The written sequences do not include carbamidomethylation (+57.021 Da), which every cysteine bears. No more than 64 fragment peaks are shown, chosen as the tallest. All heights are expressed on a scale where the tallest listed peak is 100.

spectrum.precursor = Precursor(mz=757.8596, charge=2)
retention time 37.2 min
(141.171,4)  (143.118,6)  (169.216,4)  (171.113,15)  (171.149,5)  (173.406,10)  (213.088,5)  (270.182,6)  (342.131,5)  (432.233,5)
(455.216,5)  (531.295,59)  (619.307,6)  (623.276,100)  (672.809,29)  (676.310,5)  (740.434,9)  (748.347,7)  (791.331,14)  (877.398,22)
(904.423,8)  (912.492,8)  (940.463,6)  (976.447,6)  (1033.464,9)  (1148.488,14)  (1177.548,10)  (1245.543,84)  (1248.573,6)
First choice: GIVPDELN(+0.98)EDWAR (almost certain)
Modifications: deamidation on N8 | Matched intensity: 66% | Cleavages seen: 8 of 12 | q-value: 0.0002 | From protein: Phosphomannomutase/phosphoglucomutase (algC, A0A0D8FVV0) | Protein positions: 12-24 | Species: Ferrimicrobium acidiphilum | Stretches of unproven order: G1-I2, E9-D10, W11-R13
Explained peaks:
y3	432.233
y5	676.310
y6	791.331
y7	904.423
y8	1033.464
y9	1148.488
y10	1245.543
y10++	623.276
y11++	672.809
b2	171.113
b3	270.182
a2	143.118
int(PD)	213.088
int(PDE)	342.131
int(PDEL)	455.216

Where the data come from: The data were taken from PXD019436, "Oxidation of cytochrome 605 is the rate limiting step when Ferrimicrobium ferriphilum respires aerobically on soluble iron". Organism of origin: Ferrimicrobium acidiphilum DSM 19497. Digestion was done with trypsin. Peptides were fragmented with HCD and the spectra were recorded on Orbitrap Fusion.